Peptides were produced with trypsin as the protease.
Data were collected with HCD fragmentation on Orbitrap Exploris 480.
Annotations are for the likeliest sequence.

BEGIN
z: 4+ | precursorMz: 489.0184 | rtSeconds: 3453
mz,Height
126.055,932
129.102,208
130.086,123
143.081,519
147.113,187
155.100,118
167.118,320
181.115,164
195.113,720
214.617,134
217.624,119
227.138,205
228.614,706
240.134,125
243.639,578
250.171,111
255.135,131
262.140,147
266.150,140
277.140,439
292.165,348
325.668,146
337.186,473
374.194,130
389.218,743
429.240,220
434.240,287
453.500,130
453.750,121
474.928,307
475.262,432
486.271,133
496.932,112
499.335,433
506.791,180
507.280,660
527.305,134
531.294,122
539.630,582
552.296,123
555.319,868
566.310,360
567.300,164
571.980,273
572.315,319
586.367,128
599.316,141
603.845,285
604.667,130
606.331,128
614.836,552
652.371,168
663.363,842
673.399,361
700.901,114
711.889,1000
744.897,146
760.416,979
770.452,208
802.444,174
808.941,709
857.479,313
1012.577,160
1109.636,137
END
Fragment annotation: nothing assigned
Candidate: no peptide assigned